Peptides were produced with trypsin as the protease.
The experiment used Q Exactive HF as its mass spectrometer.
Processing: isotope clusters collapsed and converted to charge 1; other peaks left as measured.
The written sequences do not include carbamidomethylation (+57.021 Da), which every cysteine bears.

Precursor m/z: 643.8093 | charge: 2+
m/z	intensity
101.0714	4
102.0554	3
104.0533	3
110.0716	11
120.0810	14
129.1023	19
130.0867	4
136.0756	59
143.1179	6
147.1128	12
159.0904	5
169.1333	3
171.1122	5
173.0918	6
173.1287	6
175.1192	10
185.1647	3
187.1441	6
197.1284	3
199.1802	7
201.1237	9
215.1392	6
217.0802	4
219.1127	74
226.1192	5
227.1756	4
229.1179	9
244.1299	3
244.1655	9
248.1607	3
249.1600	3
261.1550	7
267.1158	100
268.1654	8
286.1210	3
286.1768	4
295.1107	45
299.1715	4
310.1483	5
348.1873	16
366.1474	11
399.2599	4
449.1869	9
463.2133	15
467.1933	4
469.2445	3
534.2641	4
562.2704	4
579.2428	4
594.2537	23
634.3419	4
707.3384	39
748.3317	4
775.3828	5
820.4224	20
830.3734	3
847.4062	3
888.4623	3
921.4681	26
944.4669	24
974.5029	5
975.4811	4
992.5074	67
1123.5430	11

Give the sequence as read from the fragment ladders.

Converting the precursor at m/z 643.8093 (2+) to neutral mass gives 1285.604 Da.

Here is the y series, read from the C-terminus and starting from water plus a proton (19.018):
y1 147.1128: +128.0950 = K
y2 261.1550: +114.0422 = N
y3 348.1873: +87.0323 = S
y4 463.2133: +115.0260 = D
y5 594.2537: +131.0404 = M
y6 707.3384: +113.0847 = L/I
y7 820.4224: +113.0840 = L/I
y8 921.4681: +101.0457 = T
y9 992.5074: +71.0393 = A
y10 1123.5430: +131.0356 = M
MH+ minus the last y ion: 163.07 = Y

b ladder as read from the N-terminus, with a proton (1.007) as the base:
b2 295.1107: +294.1034 = maybe F + M(+15.99), or M + Y; order not shown
b3 366.1474: +71.0367 = A
b4 467.1933: +101.0459 = T

It matches YMATILMDSNK, which is 1285.605 Da by calculation. Telling L from I takes more than these masses.

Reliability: 0.99
Annotated peaks:
| m/z | ion |
|---|---|
| 104.05 | immonium M |
| 129.10 | y1-H2O+ |
| 130.09 | y1-NH3+ |
| 136.08 | immonium Y |
| 147.11 | y1+ |
| 173.09 | int(AT) |
| 187.14 | int(TI-CO) |
| 197.13 | int(TI-H2O) |
| 199.18 | int(IL-CO) |
| 215.14 | int(TI) |
| 227.18 | int(IL) |
| 244.13 | y2-NH3+ |
| 261.16 | y2+ |
| 267.12 | a2+ |
| 268.17 | int(ATI-H2O) |
| 286.18 | int(ATI) |
| 295.11 | b2+ |
| 348.19 | y3+ |
| 366.15 | b3+ |
| 399.26 | int(ATIL) |
| 449.19 | b4-H2O+ |
| 463.21 | y4+ |
| 467.19 | b4+ |
| 594.25 | y5+ |
| 707.34 | y6+ |
| 820.42 | y7+ |
| 921.47 | y8+ |
| 974.50 | y9-H2O+ |
| 975.48 | y9-NH3+ |
| 992.51 | y9+ |
| 1123.54 | y10+ |